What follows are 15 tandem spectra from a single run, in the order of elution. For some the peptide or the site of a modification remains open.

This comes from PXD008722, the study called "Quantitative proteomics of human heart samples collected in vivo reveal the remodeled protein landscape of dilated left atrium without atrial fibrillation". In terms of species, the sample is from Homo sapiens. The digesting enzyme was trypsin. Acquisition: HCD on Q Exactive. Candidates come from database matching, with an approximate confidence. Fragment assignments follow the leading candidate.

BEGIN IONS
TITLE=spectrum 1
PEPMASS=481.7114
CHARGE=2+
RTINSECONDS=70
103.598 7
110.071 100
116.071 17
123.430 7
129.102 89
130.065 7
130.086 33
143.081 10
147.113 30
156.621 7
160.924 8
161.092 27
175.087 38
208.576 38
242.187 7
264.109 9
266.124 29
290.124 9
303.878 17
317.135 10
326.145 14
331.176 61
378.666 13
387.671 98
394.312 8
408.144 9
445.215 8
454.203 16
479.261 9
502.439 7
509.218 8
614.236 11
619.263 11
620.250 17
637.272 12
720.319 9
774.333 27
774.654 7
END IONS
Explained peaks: H immonium (110.071), y1-H2O (129.102), y1-NH3 (130.086), y1 (147.113), a2 (161.092), internal HQ (266.124), b3 (326.145), y2-H2O (331.176), y5^2 (387.671), b4 (454.203), y3 (509.218), b5 (614.236), y4-H2O (619.263), y4-NH3 (620.250), y4 (637.272), y5 (774.333)
Proposed peptides: {"STHQC[+57.0215]W[+15.9949]K": "90%"}
Mods: carbamidomethylation on C5 and oxidation on W6
Matched intensity: 69%
Taxon: Homo sapiens

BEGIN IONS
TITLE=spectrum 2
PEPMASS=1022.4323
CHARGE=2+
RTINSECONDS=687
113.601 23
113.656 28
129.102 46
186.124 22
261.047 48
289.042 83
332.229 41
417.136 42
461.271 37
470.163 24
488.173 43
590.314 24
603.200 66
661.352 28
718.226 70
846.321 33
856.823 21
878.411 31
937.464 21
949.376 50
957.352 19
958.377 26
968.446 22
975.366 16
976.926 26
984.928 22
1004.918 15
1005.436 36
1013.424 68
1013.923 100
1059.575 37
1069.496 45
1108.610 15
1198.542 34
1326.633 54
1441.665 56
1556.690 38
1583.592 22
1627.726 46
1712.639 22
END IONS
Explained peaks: y1-H2O (129.102), y3 (332.229), y4 (461.271), y5 (590.314), b15^2 (856.823), b17^2 (949.376), b9-H2O (957.352), b9 (975.366), precursor-H2O^2 (1013.424), precursor-NH3^2 (1013.923), y9 (1069.496), b14 (1583.592), b15 (1712.639)
Proposed peptides: {"QN[+0.9840]GSNDSDRYSDNEEGKK": "30%", "QNGSNDSDRYSDN[+0.9840]EEGKK": "10%", "QNGSN[+0.9840]DSDRYSDNEEGKK": "5%"}

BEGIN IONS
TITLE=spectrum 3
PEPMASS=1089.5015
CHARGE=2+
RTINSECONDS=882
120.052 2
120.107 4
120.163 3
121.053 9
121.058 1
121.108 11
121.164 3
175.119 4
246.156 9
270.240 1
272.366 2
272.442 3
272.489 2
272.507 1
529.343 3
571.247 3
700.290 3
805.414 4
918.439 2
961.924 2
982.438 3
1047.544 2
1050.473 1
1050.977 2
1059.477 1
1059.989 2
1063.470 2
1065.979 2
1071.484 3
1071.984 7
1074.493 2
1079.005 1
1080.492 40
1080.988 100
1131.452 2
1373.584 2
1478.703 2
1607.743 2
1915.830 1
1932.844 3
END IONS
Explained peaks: y1 (175.119), y2 (246.156), b4 (571.247), b5 (700.290), y7 (805.414), y9 (1047.544), precursor-H2O^2 (1080.492), precursor-NH3^2 (1080.988), b9 (1131.452), b11 (1373.584), y13 (1478.703), y14 (1607.743), b16-NH3 (1915.830), b16 (1932.844)
Proposed peptides: {"QKYEESQSELESSQKEAR and a sodium ion in place of a proton (+21.982 Da), position not fixed by the fragments": "40%"}

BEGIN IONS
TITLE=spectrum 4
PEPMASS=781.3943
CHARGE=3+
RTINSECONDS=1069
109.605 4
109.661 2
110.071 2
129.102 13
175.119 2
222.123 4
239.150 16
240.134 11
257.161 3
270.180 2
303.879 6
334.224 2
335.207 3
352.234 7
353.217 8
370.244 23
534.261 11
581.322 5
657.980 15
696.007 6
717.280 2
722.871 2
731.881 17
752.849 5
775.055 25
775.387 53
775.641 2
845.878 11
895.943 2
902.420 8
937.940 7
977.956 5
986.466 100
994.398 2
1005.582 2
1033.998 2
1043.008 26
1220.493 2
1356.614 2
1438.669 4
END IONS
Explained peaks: y1 (175.119), b2-H2O (239.150), b2-NH3 (240.134), b2 (257.161), b3-H2O (352.234), b3-NH3 (353.217), b3 (370.244), y5 (534.261), y19^3 (657.980), y14^2 (752.849), precursor-H2O^3 (775.055), precursor-NH3^3 (775.387), y16^2 (845.878), b17-NH3^2 (895.943), y17^2 (902.420), y18^2 (937.940), y19-NH3^2 (977.956), y19^2 (986.466), y10 (994.398), y20-H2O^2 (1033.998), y20^2 (1043.008), y12 (1220.493)
Proposed peptides: {"QKLPALGEKRPEGAC[+57.0215]GDGQSSR at M+1": "90%"}
Mods: carbamidomethylation on C15
Matched intensity: 81%
Taxon: Homo sapiens

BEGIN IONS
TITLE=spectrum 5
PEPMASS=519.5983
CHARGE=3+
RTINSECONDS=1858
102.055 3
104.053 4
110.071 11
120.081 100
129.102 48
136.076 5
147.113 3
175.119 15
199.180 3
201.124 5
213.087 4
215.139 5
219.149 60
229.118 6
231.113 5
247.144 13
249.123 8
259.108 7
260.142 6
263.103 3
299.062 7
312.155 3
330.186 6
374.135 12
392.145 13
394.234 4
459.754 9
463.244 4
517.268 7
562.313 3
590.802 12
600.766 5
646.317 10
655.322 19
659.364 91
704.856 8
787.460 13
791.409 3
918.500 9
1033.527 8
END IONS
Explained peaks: E immonium (102.055), M immonium (104.053), F immonium (120.081), y1 (175.119), internal VE-CO (201.124), a2 (219.149), internal VE (229.118), b2 (247.144), internal MK (260.142), internal FD (263.103), y5^2 (330.186), internal EFD-H2O (374.135), internal EFD (392.145), y6^2 (394.234), y7^2 (459.754), y3 (463.244), y8^2 (517.268), y4 (562.313), y9^2 (590.802), y10-H2O^2 (646.317), y10^2 (655.322), y5 (659.364), y11^2 (704.856), y6 (787.460), y7 (918.500), y8 (1033.527)
Proposed peptides: {"FVEFDMKPVC[+57.0215]KR at M+1": "99%"}
Mods: carbamidomethylation on C10
Matched intensity: 79%
Taxon: Homo sapiens

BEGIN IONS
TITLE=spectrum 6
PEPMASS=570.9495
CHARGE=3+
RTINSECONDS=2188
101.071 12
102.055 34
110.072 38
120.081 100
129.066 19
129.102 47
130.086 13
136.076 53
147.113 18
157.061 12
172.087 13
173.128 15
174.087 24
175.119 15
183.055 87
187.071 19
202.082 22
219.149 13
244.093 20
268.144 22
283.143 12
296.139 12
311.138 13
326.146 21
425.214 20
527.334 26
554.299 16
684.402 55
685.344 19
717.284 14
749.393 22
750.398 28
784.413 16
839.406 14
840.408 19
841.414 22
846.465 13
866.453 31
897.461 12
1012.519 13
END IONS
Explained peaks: H immonium (110.072), y1 (175.119), y4 (554.299), y5 (685.344), b7 (717.284), y6 (784.413)
Proposed peptides: {"SPGVM[+15.9949]DNPLVMHQ[+0.9840]LR": "50%", "SP[+15.9949]GVMDNPLVMHQ[+0.9840]LR": "20%"}

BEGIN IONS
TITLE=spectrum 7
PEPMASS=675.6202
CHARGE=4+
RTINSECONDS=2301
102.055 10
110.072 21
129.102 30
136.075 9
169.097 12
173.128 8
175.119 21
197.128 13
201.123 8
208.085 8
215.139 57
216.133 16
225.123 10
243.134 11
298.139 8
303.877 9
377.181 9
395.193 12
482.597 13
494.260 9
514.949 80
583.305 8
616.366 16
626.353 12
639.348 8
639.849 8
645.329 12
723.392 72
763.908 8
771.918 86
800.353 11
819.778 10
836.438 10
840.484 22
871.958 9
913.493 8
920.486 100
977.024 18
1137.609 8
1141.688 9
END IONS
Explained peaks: a1 (102.055), H immonium (110.072), internal PA (169.097), internal LS-CO (173.128), y1 (175.119), internal LS (201.123), a2 (215.139), internal SK (216.133), b2-H2O (225.123), b2 (243.134), internal PAE (298.139), internal PAEP (395.193), y12^3 (482.597), y13^3 (514.949), y10^2 (639.348), y10^2+i (639.849), y12^2 (723.392), y13^2 (771.918), y14^2 (836.438), b8-H2O (840.484), y15^2 (871.958), y16^2 (920.486), y17^2 (977.024), b11-H2O (1137.609)
Proposed peptides: {"ELSTVSKLPAEPPALLQTHPPC[+57.0215]RR at M+2": "90%"}
Mods: carbamidomethylation on C22
Matched intensity: 77%
Taxon: Homo sapiens

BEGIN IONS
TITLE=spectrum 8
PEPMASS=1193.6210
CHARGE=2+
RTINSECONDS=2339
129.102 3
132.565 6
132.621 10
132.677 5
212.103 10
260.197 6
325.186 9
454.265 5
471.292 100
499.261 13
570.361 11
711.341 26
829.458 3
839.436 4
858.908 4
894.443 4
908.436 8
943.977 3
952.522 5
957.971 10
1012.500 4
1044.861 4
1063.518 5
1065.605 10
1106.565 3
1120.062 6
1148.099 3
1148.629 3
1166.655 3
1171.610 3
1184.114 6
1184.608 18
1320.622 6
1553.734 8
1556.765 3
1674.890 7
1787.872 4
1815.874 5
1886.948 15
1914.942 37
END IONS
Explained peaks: y1-H2O (129.102), internal PN (212.103), y2 (260.197), internal PNL (325.186), y4-NH3 (454.265), y4 (471.292), b4 (499.261), y5 (570.361), b6 (711.341), y7 (829.458), b7 (839.436), b14^2 (858.908), b15^2 (908.436), y16^2 (943.977), b8 (952.522), b16^2 (957.971), b18^2 (1063.518), b9 (1065.605), y19-NH3^2 (1106.565), b19^2 (1120.062), b10-H2O (1148.629), b10 (1166.655), precursor-H2O^2 (1184.114), precursor-NH3^2 (1184.608), y11 (1320.622), b13 (1556.765), y14 (1674.890), a15 (1787.872), b15 (1815.874), y16 (1886.948), b16 (1914.942)
Proposed peptides: {"RVNEPDKLITTC[+57.0215]EC[+57.0215]VVPNLK at M+1": "99%"}
Mods: carbamidomethylation on C12 and carbamidomethylation on C14
Matched intensity: 88%
Taxon: Homo sapiens

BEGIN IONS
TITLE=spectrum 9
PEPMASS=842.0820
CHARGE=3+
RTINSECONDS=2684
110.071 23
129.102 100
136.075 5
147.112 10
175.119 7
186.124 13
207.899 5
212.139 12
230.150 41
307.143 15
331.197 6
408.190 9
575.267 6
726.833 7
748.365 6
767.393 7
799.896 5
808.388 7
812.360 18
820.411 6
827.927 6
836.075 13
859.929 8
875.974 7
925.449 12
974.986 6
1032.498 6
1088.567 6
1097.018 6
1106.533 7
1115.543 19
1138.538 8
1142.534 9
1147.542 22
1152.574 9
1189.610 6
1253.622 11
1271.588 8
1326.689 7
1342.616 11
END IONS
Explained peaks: H immonium (110.071), y1-H2O (129.102), y1 (147.112), b2-H2O (212.139), b2 (230.150), y2 (307.143), b3 (331.197), y3 (408.190), b5 (575.267), y7-CH4SO (748.365), b14^2 (799.896), y7 (812.360), precursor-CH4SO^3 (820.411), y15-CH4SO^2 (827.927), precursor-NH3^3 (836.075), y15^2 (859.929), y8 (925.449), y17^2 (974.986), y18^2 (1032.498), y19^2 (1097.018), b10-H2O (1115.543), y20-H2O^2 (1138.538), y20^2 (1147.542), y10 (1152.574), y11 (1253.622), y12-CH4SO (1326.689)
Proposed peptides: {"TKTEDMVSQLHTNLLGSM[+15.9949]LTC[+57.0215]K at M+1": "99%"}
Mods: oxidation on M18 and carbamidomethylation on C21
Matched intensity: 79%
Taxon: Homo sapiens

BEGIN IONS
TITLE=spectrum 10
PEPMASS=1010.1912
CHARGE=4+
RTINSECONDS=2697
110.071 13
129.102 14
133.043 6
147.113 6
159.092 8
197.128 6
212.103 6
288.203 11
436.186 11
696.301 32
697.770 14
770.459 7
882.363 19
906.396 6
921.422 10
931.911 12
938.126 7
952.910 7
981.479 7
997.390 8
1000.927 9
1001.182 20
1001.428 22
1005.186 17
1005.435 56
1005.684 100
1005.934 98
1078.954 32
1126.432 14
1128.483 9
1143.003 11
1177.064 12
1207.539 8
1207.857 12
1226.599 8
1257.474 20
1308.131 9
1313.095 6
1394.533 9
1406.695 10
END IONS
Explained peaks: H immonium (110.071), y1-H2O (129.102), C(cam) immonium (133.043), y1 (147.113), W immonium (159.092), b2-H2O (212.103), y3 (436.186), y5 (696.301), y11^2 (697.770), y7 (882.363), b15-NH3^2 (931.911), y8 (997.390), precursor-H2O^4 (1005.186), precursor-NH3^4 (1005.435), precursor-NH3^4+i (1005.684), precursor-NH3^4+2i (1005.934), y18^2 (1078.954), y9 (1126.432), y19^2 (1143.003), y10 (1257.474), b22-NH3^2 (1313.095), y11 (1394.533)
Proposed peptides: {"QTWHTTC[+57.0215]FVC[+57.0215]AAC[+57.0215]KKPFGNSLFHMEDGEPYC[+57.0215]EK at M+2": "90%"}
Mods: carbamidomethylation on C7, carbamidomethylation on C10, carbamidomethylation on C13 and carbamidomethylation on C31
Matched intensity: 74%
Taxon: Homo sapiens

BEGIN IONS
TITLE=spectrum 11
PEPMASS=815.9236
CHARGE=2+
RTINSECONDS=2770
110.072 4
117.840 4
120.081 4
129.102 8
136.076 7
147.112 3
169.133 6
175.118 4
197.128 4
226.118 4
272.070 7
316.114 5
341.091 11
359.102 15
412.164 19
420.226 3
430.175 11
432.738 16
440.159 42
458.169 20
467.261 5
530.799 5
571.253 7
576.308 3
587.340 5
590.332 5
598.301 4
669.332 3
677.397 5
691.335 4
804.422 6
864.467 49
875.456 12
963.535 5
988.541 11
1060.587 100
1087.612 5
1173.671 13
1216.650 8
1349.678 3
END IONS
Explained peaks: H immonium (110.072), internal PV-CO (169.133), y1 (175.118), internal PV (197.128), b2 (272.070), b3-H2O (341.091), b3 (359.102), a4 (430.175), y8^2 (432.738), b4-H2O (440.159), b4 (458.169), y10^2 (530.799), b5 (571.253), y11^2 (587.340), y8 (864.467), y9 (963.535), y10 (1060.587), y11 (1173.671)
Proposed peptides: {"C[+57.0215]Q[-17.0265]SVLPVPSTHIGPR": "75%"}

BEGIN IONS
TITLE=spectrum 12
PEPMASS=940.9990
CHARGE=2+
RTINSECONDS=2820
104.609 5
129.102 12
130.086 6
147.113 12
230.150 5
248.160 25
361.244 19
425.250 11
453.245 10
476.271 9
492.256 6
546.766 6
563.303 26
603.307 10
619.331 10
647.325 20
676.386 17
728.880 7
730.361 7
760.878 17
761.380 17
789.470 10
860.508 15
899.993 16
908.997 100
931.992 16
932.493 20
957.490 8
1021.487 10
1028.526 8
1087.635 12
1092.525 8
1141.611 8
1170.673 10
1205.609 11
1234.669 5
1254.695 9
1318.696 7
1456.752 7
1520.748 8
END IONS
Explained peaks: y1-H2O (129.102), y1-NH3 (130.086), y1 (147.113), y2-H2O (230.150), y2 (248.160), y3 (361.244), a5 (425.250), b5 (453.245), y4 (476.271), b6-H2O (492.256), b11^2 (546.766), y5 (563.303), b12^2 (603.307), a7 (619.331), b7 (647.325), y6 (676.386), b8-CH4SO (730.361), b15^2 (760.878), b15^2+i (761.380), y7 (789.470), y8 (860.508), precursor-CH4SO^2 (908.997), precursor-H2O^2 (931.992), precursor-NH3^2 (932.493), b10-CH4SO (957.490), b10 (1021.487), b11-CH4SO (1028.526), y10 (1087.635), b11 (1092.525), b12-CH4SO (1141.611), y11-CH4SO (1170.673), b12 (1205.609), y11 (1234.669), b13-CH4SO (1254.695), b13 (1318.696), b15-CH4SO (1456.752), b15 (1520.748)
Proposed peptides: {"KN[-17.0265]GGLGHM[+15.9949]NIALLSDLTK": "70%"}

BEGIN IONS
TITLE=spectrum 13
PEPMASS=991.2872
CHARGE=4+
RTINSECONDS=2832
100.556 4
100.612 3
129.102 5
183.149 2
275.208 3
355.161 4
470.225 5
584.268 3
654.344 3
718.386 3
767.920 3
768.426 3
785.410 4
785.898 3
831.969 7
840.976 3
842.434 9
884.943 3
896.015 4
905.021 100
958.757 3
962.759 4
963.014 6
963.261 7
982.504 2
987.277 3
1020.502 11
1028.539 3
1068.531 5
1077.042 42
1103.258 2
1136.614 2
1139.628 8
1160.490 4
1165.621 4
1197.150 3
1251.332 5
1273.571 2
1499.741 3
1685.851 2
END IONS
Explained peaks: y1-H2O (129.102), a2 (183.149), y2 (275.208), internal PEQ (355.161), internal PTGVD (470.225), b6 (654.344), b14^2 (785.410), b15^2 (842.434), y15-H2O^2 (896.015), y15^2 (905.021), y34^4 (962.759), y34^4+i (963.014), y34^4+2i (963.261), b28^3 (1068.531), b20^2 (1077.042), y29^3 (1103.258), y20^2 (1139.628), b30-NH3^2 (1685.851)
Proposed peptides: {"IPEQSVLLLHAC[+57.0215]AHNPTGVDPRPEQWKEIATVVKK at M+1": "60%"}

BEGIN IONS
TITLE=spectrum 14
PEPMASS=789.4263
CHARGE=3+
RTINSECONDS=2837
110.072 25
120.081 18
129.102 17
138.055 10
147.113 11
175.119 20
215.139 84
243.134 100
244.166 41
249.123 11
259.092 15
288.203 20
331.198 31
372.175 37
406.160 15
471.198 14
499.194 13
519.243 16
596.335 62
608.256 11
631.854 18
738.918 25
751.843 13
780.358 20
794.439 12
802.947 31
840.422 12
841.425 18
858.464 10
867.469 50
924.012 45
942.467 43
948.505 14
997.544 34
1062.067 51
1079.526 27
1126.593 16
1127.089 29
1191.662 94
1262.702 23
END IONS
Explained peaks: H immonium (110.072), F immonium (120.081), y1-H2O (129.102), y1 (147.113), a2 (215.139), b2 (243.134), y2 (244.166), internal EE (259.092), y3 (331.198), b3 (372.175), internal EEF (406.160), b4 (519.243), y10^2 (596.335), y11^2 (631.854), y13^2 (738.918), y14-NH3^2 (794.439), y14^2 (802.947), y15-H2O^2 (858.464), y15^2 (867.469), y16^2 (924.012), y18^2 (1062.067), y19^2 (1126.593), y19^2+i (1127.089), y10 (1191.662), y11 (1262.702)
Proposed peptides: {"IEEFLEQTLAPPRYPHLSPK at M+1": "99%"}
Mods: none
Matched intensity: 76%
Taxon: Homo sapiens

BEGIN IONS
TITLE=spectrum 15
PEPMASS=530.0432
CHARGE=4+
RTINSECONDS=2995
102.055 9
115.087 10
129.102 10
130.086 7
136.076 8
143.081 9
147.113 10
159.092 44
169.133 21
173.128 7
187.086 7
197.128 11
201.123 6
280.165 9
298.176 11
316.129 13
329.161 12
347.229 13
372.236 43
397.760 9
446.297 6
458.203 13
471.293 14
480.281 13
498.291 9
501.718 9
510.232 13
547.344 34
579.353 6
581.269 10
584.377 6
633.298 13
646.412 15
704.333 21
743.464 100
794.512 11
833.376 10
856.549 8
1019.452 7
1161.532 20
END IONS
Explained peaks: E immonium (102.055), a2 (115.087), y1-H2O (129.102), y1-NH3 (130.086), b2 (143.081), y1 (147.113), W immonium (159.092), internal PV-CO (169.133), internal VT-CO (173.128), internal PV (197.128), internal VT (201.123), internal PVT-H2O (280.165), internal PVT (298.176), internal WE (316.129), b3 (329.161), y3 (347.229), y7^2 (372.236), y4 (446.297), b4 (458.203), internal PVTVT (498.291), y5 (547.344), b11^2 (581.269), y6 (646.412), y7 (743.464), y8 (856.549), b11 (1161.532)
Proposed peptides: {"AAWEAGKFGNEVIPVTVTVK at M+1": "99%"}
Mods: none
Matched intensity: 76%
Taxon: Homo sapiens